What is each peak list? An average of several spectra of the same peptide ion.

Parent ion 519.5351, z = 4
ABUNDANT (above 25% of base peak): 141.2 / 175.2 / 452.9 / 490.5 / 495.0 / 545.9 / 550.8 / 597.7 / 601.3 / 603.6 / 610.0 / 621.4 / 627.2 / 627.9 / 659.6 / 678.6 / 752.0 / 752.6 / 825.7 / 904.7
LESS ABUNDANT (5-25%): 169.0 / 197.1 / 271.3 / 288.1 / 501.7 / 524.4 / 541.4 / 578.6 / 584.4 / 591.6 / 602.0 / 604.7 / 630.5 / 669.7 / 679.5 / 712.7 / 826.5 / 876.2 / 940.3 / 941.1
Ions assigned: 175.2 is y1 +R, 541.4 is y4 +PLR, 271.3 is y4++, 545.9 is y9++, 610.0 is y10++ +Q, 678.6 is y11++ +H, 452.9 is y11+++, 752.0 is y12++ +F, 501.7 is y12+++, 825.7 is y13++ +F, 550.8 is y13+++, 876.2 is y14++ +T, 584.4 is y14+++, 904.7 is y15++ +G, 603.6 is y15+++, 940.3 is y16++ +A, 627.2 is y16+++, 197.1 is b2 +VP, 524.4 is y4-NH3, 169.0 is a2, 659.6 is y17+++ or b12-NH3++
Hits: {"VPAGTFFHQTTFSLPLRR": 0.99}
Molecular formula: C97H147N27O24; Monoisotopic mass: 2074.1112 Da; Cleavages seen: 10 of 17

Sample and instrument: Sample species: Zea mays. Fragmentation used: HCD. Fragments were measured at unit resolution, so match them within 0.5 m/z.